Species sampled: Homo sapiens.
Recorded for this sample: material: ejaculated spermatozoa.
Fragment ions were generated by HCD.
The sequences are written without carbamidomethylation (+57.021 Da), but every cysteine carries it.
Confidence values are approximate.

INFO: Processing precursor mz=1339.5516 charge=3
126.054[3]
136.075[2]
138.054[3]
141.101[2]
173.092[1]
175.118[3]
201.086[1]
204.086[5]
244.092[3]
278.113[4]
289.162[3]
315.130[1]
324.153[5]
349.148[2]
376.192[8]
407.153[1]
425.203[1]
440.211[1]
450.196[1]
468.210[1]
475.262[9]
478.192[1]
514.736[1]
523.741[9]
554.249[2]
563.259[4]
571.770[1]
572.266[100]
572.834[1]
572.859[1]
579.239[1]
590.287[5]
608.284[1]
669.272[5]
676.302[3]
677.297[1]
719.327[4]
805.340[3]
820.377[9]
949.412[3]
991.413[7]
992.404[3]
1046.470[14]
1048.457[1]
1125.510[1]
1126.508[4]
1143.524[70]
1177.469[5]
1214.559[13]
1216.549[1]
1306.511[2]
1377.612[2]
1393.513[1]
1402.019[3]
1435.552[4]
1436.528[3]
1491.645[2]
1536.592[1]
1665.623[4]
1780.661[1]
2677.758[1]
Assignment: [-17.0265]-QDAGLAHEGEGEEETENNDSETAENYAPPETEDVSNR
Reliability: 99%
Also possible: none found
Modifications: cyclisation to pyroglutamate on the N-terminus
Elemental formula: C161H238N46O75
Backbone bonds with an ion: 22 of 36
Species: Homo sapiens
Order not shown by the fragments: Q1-L5, A6-H7, G9-E10, G11-E12, N17-E24
Assigned peaks:
  136.075 imm Y
  173.092 TA internal
  175.118 y1
  201.086 AE internal
  244.092 EN internal
  278.113 NY internal
  289.162 y2
  315.130 AEN internal
  324.153 PPE internal
  349.148 NYA internal
  376.192 y3
  407.153 ENY internal
  425.203 PPET internal
  440.211 a5
  450.196 b5-H2O
  468.210 b5
  475.262 y4
  478.192 AENY internal
  514.736 y9-H2O(2+)
  523.741 y9(2+)
  563.259 y10-H2O(2+)
  572.266 y10(2+)
  590.287 y5
  669.272 PPETED internal
  676.302 b7
  719.327 y6
  805.340 b8
  820.377 y7
  949.412 y8
  991.413 b10
  1046.470 y9
  1125.510 y10-H2O
  1126.508 y10-NH3
  1143.524 y10
  1177.469 b12
  1214.559 y11
  1306.511 b13
  1377.612 y12
  1393.513 b26-NH3(2+)
  1402.019 b26(2+)
  1435.552 b14
  1491.645 y13
  1536.592 b15
  1665.623 b16